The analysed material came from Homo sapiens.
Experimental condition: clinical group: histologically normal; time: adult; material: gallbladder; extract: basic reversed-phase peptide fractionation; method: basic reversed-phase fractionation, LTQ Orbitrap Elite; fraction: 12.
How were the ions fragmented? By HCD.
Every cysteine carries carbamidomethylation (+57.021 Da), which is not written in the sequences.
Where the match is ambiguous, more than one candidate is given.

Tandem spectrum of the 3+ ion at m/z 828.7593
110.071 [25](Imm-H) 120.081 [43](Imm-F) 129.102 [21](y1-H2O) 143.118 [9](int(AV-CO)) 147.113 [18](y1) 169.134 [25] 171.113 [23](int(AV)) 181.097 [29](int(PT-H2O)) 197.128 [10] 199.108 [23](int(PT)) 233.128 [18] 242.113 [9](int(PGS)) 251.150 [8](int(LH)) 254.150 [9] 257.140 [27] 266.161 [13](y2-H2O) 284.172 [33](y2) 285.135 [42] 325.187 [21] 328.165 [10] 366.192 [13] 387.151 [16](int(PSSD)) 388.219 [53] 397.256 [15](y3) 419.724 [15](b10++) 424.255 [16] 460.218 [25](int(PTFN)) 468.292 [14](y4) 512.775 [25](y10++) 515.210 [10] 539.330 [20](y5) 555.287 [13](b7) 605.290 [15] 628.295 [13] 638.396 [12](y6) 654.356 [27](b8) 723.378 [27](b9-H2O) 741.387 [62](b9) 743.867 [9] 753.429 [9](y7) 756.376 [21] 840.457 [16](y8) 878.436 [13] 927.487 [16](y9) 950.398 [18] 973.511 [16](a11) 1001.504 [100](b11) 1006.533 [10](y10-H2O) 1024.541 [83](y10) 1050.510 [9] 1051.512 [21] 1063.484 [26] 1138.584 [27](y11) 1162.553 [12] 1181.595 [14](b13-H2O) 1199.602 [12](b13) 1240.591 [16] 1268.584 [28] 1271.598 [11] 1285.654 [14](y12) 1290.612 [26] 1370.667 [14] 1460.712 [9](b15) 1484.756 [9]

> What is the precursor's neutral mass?
(m/z − 1.00728) × 3 = 2483.256 Da.

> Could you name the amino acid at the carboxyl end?
K, lysine.

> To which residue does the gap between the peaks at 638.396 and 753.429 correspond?
The peaks are 115.033 apart, matching aspartate (D) with residue mass 115.027.

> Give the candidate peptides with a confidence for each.
KGGPGSAVSPYPTFNPSSDVAALHK
Reliability: very strong

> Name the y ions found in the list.
y1, y2, y3, y4, y5, y6, y7, y8, y9, y10, y11 and y12.

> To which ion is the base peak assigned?
That peak, m/z 1001.504, is b11: the first 11 residues (KGGPGSAVSPY), charge 1+.

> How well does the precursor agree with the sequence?
That is an error of +4.7 ppm, since the calculated m/z is 828.7554.

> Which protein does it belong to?
Annexin A1 (ANXA1, P04083), residues 29 to 53.